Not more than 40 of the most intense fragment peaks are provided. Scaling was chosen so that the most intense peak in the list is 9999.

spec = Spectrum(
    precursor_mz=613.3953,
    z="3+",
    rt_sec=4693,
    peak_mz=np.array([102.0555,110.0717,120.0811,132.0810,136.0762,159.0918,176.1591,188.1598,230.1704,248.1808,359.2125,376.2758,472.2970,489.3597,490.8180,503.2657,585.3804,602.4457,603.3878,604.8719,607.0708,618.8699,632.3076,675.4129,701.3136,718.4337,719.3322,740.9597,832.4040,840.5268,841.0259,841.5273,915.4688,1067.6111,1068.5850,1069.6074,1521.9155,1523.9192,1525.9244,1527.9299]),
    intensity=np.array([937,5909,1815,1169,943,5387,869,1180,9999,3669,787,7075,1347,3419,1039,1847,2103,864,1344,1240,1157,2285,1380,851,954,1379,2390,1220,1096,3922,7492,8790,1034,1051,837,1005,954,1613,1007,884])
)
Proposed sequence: (+229.16)-K(+229.16)QSALVELLK(+229.16) and a sodium ion in place of a proton (+21.982 Da), position not fixed by the fragments (speculative)
Neutral mass: 1837.164 Da
Fragment assignments:
  230.17 cleaved tag
  376.28 y1
  489.36 y2
  602.45 y3
  618.87 b7(2+)
  675.41 b8(2+)

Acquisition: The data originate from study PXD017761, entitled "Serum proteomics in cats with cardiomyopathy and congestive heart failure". Origin (species): Felis catus. The sample: material: serum. Proteolysis: trypsin. Measurements were performed with Q Exactive as the instrument.